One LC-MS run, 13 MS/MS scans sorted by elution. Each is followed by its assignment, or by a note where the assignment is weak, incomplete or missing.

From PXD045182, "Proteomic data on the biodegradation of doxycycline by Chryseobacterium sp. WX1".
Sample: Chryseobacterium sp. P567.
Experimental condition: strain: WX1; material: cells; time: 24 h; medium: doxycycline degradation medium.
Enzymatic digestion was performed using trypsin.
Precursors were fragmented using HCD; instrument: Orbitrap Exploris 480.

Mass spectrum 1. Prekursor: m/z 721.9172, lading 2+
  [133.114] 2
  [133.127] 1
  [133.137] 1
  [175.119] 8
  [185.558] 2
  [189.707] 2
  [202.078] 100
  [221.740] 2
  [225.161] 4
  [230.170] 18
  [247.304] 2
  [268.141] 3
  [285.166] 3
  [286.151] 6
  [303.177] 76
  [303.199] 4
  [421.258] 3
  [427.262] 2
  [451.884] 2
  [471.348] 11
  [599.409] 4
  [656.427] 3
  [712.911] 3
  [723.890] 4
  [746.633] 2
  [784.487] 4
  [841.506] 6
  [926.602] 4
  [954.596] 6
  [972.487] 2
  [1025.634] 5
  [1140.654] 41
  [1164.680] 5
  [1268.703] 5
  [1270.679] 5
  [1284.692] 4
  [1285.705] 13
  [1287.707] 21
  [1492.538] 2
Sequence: K(tmt)LQGQGIADQR
Confidence in the match: medium
Could also be: (tmt)-KLQGQGIADQR - very low
These differ only in where the modification sits.
Measured neutral mass: 1441.820 Da
Peak assignments under the best match: 175.119 (y(1)) | 230.170 (tag ion) | 285.166 (y(2)-H2O) | 286.151 (y(2)-NH3) | 303.177 (y(2)) | 421.258 (b(6)++) | 471.348 (b(2)) | 599.409 (b(3)) | 656.427 (b(4)) | 712.911 (p-H2O++) | 784.487 (b(5)) | 841.506 (b(6)) | 926.602 (a(7)) | 954.596 (b(7)) | 972.487 (y(9)) | 1025.634 (b(8)) | 1140.654 (b(9)) | 1268.703 (b(10))

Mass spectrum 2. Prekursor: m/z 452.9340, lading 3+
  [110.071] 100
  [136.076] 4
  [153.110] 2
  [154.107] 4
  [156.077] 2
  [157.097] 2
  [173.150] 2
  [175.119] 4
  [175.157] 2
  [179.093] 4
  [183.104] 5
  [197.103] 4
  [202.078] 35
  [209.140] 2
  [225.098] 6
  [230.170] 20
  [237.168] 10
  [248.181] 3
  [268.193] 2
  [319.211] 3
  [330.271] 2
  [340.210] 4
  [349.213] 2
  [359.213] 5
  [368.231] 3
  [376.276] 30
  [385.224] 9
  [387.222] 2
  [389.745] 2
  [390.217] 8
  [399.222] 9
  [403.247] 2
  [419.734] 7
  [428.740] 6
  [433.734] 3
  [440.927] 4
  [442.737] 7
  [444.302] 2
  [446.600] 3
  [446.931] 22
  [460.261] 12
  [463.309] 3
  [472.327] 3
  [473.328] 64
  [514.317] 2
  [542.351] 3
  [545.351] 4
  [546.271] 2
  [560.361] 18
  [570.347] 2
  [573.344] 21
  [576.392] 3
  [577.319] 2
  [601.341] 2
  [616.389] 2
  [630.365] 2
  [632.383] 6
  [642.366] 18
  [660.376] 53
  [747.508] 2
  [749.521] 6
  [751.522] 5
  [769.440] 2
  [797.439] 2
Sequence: (tmt)-ETLSHSPK(tmt)
Confidence in the match: high
Mass error: -0.9 ppm
Intensity explained: 74%
Backbone bonds with an ion: 7 of 7
Measured neutral mass: 1355.780 Da
Peak assignments: 110.071 (Imm-H) | 197.103 (internal-SH-CO) | 225.098 (internal-SH) | 230.170 (tag ion) | 237.168 (y(2)++) | 340.210 (y(4)-H2O++) | 349.213 (y(4)++) | 359.213 (b(1)) | 376.276 (y(1)) | 390.217 (b(5)-H2O++) | 399.222 (b(5)++) | 433.734 (b(6)-H2O++) | 442.737 (b(6)++) | 446.931 (p-H2O+++) | 460.261 (b(2)) | 473.328 (y(2)) | 542.351 (y(3)-H2O) | 545.351 (a(3)) | 560.361 (y(3)) | 573.344 (b(3)) | 632.383 (a(4)) | 642.366 (b(4)-H2O) | 660.376 (b(4)) | 769.440 (a(5)) | 797.439 (b(5))

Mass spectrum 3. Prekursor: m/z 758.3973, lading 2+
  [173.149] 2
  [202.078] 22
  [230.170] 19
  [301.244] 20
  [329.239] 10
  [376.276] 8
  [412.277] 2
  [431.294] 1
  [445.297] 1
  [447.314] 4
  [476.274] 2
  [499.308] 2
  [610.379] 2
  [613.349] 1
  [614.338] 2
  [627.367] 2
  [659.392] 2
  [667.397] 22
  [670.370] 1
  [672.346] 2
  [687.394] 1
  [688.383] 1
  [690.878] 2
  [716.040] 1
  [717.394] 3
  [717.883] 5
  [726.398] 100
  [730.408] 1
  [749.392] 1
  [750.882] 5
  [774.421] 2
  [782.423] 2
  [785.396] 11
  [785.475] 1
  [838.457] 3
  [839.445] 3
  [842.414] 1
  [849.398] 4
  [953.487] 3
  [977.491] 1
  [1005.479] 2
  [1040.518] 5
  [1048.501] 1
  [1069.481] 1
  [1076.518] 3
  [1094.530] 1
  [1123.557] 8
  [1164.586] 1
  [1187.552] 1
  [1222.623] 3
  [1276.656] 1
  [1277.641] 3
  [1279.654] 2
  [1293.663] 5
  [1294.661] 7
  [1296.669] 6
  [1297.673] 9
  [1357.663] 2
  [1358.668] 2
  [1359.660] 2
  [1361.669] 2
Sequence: (tmt)-VM(ox)SNGN(deam)GYAK(tmt)
Confidence in the match: high
Mass error: -0.3 ppm
Intensity explained: 69%
Backbone bonds with an ion: 9 of 9
Measured neutral mass: 1514.780 Da
Peak assignments: 230.170 (tag ion) | 301.244 (a(1)) | 329.239 (b(1)) | 376.276 (y(1)) | 412.277 (b(2)-CH4SO) | 447.314 (y(2)) | 476.274 (b(2)) | 499.308 (b(3)-CH4SO) | 610.379 (y(3)) | 613.349 (b(4)-CH4SO) | 667.397 (y(4)) | 670.370 (b(5)-CH4SO) | 726.398 (p-CH4SO++) | 749.392 (p-H2O++) | 782.423 (y(5)) | 785.396 (b(6)-CH4SO) | 839.445 (y(6)) | 849.398 (b(6)) | 953.487 (y(7)) | 1005.479 (b(8)-CH4SO) | 1040.518 (y(8)) | 1069.481 (b(8)) | 1076.518 (b(9)-CH4SO) | 1123.557 (y(9)-CH4SO) | 1187.552 (y(9))

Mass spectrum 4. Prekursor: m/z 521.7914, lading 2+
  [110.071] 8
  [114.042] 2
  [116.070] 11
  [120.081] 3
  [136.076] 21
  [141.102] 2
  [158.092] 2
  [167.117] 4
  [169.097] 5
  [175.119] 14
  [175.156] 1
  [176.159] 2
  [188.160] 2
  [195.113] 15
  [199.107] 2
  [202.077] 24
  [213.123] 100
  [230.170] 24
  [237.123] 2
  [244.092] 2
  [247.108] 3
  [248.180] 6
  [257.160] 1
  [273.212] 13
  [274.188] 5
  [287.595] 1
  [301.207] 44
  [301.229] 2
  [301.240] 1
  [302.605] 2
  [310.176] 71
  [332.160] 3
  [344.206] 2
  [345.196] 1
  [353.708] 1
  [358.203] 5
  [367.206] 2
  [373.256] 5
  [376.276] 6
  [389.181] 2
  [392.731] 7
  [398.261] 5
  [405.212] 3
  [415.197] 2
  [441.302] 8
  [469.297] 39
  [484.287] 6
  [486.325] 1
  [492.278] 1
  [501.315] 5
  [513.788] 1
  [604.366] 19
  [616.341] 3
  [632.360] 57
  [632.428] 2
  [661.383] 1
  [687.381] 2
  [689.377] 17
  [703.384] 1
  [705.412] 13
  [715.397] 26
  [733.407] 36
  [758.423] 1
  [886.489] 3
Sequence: (tmt)-APAYTPPP
Confidence in the match: high
Mass error: -1.5 ppm
Intensity explained: 75%
Backbone bonds with an ion: 7 of 7
Measured neutral mass: 1041.568 Da
Peak assignments: 116.070 (y(1)) | 136.076 (Imm-Y) | 141.102 (internal-PA-CO) | 169.097 (internal-PA) | 195.113 (y(2)-H2O) | 199.107 (internal-TP) | 213.123 (y(2)) | 230.170 (tag ion) | 273.212 (a(1)) | 301.207 (b(1)) | 310.176 (y(3)) | 332.160 (internal-PAY) | 398.261 (b(2)) | 441.302 (a(3)) | 469.297 (b(3)) | 604.366 (a(4)) | 632.360 (b(4)) | 705.412 (a(5)) | 715.397 (b(5)-H2O) | 733.407 (b(5))

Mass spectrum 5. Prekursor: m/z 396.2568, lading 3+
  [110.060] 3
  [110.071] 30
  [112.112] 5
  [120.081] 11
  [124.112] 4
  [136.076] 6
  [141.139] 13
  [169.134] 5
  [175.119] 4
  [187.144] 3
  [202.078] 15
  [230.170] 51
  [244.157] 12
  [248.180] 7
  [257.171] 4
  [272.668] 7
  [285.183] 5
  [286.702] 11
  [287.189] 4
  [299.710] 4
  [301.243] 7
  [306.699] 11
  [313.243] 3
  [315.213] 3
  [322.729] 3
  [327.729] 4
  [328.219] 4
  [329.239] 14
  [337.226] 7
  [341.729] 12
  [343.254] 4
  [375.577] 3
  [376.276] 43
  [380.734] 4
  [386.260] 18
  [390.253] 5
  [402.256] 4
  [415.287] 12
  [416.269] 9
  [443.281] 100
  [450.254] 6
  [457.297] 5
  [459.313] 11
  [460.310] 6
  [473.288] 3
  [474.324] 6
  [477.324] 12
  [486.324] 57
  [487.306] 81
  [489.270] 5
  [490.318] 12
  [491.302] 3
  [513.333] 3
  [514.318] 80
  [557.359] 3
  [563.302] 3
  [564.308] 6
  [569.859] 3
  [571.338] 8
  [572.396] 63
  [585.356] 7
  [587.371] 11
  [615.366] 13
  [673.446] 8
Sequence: (tmt)-VGGATLT(-h2o)K(tmt)
Confidence in the match: low
Measured neutral mass: 1185.749 Da
Peak assignments: 230.170 (tag ion) | 286.702 (y(3)++) | 301.243 (a(1)) | 328.219 (y(4)-H2O++) | 329.239 (b(1)) | 337.226 (y(4)++) | 376.276 (y(1)) | 386.260 (b(2)) | 390.253 (p-H2O+++) | 415.287 (a(3)) | 443.281 (b(3)) | 459.313 (y(2)) | 486.324 (a(4)) | 514.318 (b(4)) | 572.396 (y(3)) | 587.371 (a(5)) | 615.366 (b(5)) | 673.446 (y(4))

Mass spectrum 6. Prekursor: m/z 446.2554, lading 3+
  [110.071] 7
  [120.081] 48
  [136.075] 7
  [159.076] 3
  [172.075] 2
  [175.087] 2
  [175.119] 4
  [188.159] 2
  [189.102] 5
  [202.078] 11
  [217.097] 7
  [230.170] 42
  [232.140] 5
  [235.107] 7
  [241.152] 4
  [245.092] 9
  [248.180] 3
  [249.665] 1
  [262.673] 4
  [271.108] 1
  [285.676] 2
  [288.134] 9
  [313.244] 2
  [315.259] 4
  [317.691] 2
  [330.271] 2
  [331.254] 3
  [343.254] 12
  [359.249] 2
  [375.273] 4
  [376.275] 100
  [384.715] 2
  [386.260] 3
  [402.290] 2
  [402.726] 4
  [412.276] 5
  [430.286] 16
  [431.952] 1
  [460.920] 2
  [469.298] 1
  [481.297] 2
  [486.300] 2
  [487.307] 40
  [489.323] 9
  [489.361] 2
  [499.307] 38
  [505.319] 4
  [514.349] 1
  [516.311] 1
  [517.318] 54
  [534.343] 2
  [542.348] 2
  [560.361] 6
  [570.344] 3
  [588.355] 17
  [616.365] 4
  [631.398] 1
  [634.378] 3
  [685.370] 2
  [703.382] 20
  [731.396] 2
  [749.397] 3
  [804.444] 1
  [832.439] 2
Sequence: no peptide assigned
Measured neutral mass: 1335.744 Da

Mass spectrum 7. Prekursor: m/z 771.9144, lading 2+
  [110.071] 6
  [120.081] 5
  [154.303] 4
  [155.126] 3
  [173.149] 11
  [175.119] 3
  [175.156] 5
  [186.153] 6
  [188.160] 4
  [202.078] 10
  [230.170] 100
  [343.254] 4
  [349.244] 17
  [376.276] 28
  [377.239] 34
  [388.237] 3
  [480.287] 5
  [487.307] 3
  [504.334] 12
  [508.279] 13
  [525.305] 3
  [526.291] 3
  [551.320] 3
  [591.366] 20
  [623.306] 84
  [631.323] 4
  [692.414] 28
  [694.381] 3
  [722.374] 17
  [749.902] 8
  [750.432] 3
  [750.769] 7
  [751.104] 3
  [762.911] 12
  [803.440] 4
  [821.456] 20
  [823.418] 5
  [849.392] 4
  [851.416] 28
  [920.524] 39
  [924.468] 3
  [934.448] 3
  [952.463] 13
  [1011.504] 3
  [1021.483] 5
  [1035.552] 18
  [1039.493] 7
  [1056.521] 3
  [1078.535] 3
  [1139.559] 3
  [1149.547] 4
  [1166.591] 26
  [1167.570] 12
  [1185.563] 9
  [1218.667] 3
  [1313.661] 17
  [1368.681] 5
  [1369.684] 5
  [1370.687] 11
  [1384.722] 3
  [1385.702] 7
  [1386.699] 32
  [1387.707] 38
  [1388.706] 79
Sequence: (tmt)-FMDVETSQK(tmt)
Confidence in the match: high
Mass error: -1.5 ppm
Intensity explained: 63%
Backbone bonds with an ion: 8 of 8
Source protein: Vgr family protein (EU348_20590, A0A411DSY7)
Measured neutral mass: 1541.814 Da
Peak assignments: 120.081 (Imm-F) | 230.170 (tag ion) | 349.244 (a(1)) | 376.276 (y(1)) | 377.239 (b(1)) | 480.287 (a(2)) | 487.307 (y(2)-NH3) | 504.334 (y(2)) | 508.279 (b(2)) | 591.366 (y(3)) | 623.306 (b(3)) | 692.414 (y(4)) | 694.381 (a(4)) | 722.374 (b(4)) | 762.911 (p-H2O++) | 803.440 (y(5)-H2O) | 821.456 (y(5)) | 823.418 (a(5)) | 851.416 (b(5)) | 920.524 (y(6)) | 924.468 (a(6)) | 934.448 (b(6)-H2O) | 952.463 (b(6)) | 1011.504 (a(7)) | 1021.483 (b(7)-H2O) | 1035.552 (y(7)) | 1039.493 (b(7)) | 1149.547 (b(8)-H2O) | 1166.591 (y(8))

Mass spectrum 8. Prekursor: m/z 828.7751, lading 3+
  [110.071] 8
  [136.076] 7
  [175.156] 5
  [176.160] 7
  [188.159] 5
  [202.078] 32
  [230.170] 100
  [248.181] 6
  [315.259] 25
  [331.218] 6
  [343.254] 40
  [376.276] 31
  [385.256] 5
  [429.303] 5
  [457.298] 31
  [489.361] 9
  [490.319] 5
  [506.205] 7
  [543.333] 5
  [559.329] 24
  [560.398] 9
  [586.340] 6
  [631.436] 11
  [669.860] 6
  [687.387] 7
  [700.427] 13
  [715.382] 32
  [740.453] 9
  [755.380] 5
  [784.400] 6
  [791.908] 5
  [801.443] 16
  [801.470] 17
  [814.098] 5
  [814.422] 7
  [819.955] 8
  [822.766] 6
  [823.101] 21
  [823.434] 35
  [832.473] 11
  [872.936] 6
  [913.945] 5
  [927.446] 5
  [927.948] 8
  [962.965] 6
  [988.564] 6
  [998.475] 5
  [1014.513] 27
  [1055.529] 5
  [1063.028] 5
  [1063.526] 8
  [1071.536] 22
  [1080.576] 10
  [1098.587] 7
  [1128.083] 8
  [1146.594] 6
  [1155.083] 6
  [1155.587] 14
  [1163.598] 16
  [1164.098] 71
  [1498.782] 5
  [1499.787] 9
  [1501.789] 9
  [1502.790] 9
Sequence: not identified
Measured neutral mass: 2483.303 Da

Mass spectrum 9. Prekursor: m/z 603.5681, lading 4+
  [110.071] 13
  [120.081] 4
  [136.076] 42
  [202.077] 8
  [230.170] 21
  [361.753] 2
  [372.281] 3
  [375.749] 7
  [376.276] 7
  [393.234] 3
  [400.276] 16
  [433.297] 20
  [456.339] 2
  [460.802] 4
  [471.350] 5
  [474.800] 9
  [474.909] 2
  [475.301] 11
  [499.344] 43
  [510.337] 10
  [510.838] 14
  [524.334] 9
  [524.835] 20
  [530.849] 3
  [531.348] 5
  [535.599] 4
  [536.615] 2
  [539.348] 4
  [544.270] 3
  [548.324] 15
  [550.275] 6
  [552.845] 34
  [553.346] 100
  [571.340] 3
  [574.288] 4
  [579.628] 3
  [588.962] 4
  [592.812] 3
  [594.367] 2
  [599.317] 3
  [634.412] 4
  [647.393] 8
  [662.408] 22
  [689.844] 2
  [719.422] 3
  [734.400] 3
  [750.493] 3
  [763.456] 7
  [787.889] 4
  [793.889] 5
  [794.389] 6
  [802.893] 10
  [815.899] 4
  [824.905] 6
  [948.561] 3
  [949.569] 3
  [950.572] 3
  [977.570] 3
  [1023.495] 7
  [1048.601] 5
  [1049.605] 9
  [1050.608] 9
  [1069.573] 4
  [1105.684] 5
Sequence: (tmt)-GLVYTPEAHTVSIEVDGK(tmt) with a calcium ion in place of two protons (+37.947 Da); the site is not settled
Confidence in the match: fairly high
Source protein: Large ribosomal subunit protein bL25 (rplY, A0A1Z3W7D0)
Measured neutral mass: 2410.243 Da
Peak assignments: 110.071 (Imm-H) | 136.076 (Imm-Y) | 230.170 (tag ion) | 372.281 (a(2)) | 376.276 (y(1)) | 400.276 (b(2)) | 433.297 (y(2)) | 471.350 (a(3)) | 474.909 (y(11)+++) | 499.344 (b(3)) | 548.324 (y(3)) | 550.275 (y(13)+++) | 634.412 (a(4)) | 647.393 (y(4)) | 662.408 (b(4)) | 763.456 (b(5)) | 815.899 (y(13)-H2O++) | 824.905 (y(13)++)

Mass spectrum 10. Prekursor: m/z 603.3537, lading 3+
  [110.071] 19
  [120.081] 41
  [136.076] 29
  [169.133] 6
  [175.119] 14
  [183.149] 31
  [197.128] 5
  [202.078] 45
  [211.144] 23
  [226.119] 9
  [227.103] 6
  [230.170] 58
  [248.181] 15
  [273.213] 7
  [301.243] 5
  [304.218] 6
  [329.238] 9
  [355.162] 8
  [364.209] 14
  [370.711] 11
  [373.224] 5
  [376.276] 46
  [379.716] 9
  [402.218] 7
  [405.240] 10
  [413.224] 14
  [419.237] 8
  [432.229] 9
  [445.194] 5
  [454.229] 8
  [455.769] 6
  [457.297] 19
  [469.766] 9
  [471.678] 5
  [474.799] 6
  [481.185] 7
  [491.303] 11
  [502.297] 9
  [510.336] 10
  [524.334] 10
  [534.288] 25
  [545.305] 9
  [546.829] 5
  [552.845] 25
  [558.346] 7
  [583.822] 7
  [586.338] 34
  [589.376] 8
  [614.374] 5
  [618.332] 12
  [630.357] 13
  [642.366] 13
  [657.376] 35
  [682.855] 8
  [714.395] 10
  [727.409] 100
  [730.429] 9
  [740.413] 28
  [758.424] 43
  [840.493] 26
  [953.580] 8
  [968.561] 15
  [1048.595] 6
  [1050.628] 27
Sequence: (tmt)-VQQ(deam)ATPILPQEVVR
Confidence in the match: high
Mass error: -0.8 ppm
Intensity explained: 47%
Backbone bonds with an ion: 11 of 13
Source protein: Efflux RND transporter permease subunit (EU348_18560, A0A411DRR7)
Measured neutral mass: 1807.039 Da
Peak assignments: 175.119 (y(1)) | 230.170 (tag ion) | 301.243 (a(1)) | 329.238 (b(1)) | 355.162 (internal-PQE) | 364.209 (y(6)++) | 454.229 (internal-PQEV) | 457.297 (b(2)) | 502.297 (y(4)) | 558.346 (a(3)) | 586.338 (b(3)) | 630.357 (y(5)) | 657.376 (b(4)) | 727.409 (y(6)) | 730.429 (a(5)) | 740.413 (y(13)++) | 758.424 (b(5)) | 840.493 (y(7)) | 953.580 (y(8)) | 968.561 (b(7)) | 1050.628 (y(9))

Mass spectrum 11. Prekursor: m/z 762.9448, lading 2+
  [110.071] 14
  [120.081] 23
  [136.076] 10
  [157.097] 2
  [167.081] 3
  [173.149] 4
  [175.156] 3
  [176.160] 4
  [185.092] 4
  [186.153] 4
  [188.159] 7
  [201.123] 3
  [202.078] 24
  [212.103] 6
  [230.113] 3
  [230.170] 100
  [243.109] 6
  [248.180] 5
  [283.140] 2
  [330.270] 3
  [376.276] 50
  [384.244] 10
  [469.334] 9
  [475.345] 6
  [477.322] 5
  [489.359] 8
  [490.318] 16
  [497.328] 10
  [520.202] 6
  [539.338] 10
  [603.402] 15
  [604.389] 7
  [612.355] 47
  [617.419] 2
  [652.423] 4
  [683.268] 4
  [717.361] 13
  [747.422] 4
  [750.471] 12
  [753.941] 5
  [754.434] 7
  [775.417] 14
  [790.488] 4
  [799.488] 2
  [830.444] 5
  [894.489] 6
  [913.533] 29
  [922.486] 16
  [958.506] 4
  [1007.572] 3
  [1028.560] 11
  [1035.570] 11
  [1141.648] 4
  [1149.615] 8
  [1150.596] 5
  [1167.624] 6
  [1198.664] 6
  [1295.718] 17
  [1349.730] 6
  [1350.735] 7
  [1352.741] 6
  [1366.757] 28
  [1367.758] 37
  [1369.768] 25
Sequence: (tmt)-PGLDYFLNK(tmt)
Confidence in the match: high
Mass error: -0.2 ppm
Intensity explained: 57%
Backbone bonds with an ion: 8 of 8
Measured neutral mass: 1523.875 Da
Peak assignments: 120.081 (Imm-F) | 136.076 (Imm-Y) | 230.170 (tag ion) | 376.276 (y(1)) | 384.244 (b(2)) | 469.334 (a(3)) | 490.318 (y(2)) | 497.328 (b(3)) | 603.402 (y(3)) | 612.355 (b(4)) | 747.422 (a(5)) | 750.471 (y(4)) | 753.941 (p-H2O++) | 754.434 (p-NH3++) | 775.417 (b(5)) | 894.489 (a(6)) | 913.533 (y(5)) | 922.486 (b(6)) | 1007.572 (a(7)) | 1028.560 (y(6)) | 1035.570 (b(7)) | 1141.648 (y(7)) | 1149.615 (b(8)) | 1198.664 (y(8))

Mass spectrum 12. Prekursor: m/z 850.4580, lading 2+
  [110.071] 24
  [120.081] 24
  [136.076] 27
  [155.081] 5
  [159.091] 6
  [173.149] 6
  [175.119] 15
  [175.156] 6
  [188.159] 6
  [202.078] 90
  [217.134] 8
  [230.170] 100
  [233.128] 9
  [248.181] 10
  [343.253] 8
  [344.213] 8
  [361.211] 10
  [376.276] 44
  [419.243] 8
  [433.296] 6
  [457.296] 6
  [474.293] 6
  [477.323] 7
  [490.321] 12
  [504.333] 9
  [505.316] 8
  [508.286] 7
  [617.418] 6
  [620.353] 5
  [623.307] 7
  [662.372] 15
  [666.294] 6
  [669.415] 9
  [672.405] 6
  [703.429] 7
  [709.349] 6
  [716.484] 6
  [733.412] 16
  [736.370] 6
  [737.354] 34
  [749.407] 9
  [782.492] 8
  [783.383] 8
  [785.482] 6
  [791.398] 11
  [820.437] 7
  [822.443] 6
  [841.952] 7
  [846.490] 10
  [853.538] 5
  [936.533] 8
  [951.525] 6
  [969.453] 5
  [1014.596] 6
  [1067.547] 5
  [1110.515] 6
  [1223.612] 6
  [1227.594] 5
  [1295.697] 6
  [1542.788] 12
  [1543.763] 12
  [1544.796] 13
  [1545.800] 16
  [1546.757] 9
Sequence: no reliable match
Measured neutral mass: 1698.901 Da

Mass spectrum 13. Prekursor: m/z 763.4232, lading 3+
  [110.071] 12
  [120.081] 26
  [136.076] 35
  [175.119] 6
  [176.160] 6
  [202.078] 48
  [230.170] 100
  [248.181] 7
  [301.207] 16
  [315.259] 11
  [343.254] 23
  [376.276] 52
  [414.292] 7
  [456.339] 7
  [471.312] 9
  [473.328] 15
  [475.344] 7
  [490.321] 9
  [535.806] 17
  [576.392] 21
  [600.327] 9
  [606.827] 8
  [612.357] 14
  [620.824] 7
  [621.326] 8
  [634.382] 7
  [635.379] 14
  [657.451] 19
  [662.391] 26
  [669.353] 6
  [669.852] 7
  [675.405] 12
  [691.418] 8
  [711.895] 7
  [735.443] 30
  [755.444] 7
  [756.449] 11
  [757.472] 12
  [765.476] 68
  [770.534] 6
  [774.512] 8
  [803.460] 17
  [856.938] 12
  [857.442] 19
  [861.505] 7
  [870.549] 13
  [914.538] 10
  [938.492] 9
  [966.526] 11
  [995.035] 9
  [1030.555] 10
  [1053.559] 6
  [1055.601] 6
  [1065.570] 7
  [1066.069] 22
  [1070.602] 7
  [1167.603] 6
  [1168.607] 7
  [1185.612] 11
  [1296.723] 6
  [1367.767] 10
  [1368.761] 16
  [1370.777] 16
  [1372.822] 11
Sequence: no confident match
Measured neutral mass: 2287.248 Da